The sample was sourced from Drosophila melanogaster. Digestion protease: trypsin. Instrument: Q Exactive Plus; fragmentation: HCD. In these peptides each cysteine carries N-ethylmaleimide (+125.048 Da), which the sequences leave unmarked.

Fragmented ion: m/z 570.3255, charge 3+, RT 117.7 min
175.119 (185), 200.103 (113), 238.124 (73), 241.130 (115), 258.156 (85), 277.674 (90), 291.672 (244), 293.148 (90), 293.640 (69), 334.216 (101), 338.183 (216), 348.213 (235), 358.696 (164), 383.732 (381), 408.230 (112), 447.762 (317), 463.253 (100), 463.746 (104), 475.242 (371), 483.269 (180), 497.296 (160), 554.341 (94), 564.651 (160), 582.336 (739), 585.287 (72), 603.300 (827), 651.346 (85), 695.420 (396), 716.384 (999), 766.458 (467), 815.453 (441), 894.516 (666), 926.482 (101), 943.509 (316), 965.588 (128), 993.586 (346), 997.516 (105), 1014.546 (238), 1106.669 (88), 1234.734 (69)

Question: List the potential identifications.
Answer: TRPQVLAQVIQHYR - 0.99

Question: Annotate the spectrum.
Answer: 175.119: y1; 338.183: y2; 475.242: y3; 238.124: y3^2; 603.300: y4; 716.384: y5; 358.696: y5^2; 815.453: y6; 408.230: y6^2; 943.509: y7; 1014.546: y8; 258.156: b2; 483.269: b4; 582.336: b5; 291.672: b5^2; 695.420: b6; 348.213: b6^2; 766.458: b7; 383.732: b7^2; 894.516: b8; 447.762: b8^2; 993.586: b9; 497.296: b9^2; 1106.669: b10; 1234.734: b11; 585.287: y4-18; 293.640: y4-17^2; 926.482: y7-17; 463.746: y7-17^2; 997.516: y8-17; 241.130: b2-17; 554.341: a5; 965.588: a9; 564.651: prec-17^3; 200.103: int(AQ)

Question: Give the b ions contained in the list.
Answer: b2, b4, b5, b6, b7, b8, b9, b10 and b11.

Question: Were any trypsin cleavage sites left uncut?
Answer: There are none.

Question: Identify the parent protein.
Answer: Large proline-rich protein BAG6 (clone 2.45, B7Z0D3), residues 345 to 358; the same sequence is also encoded elsewhere (other genes: 2).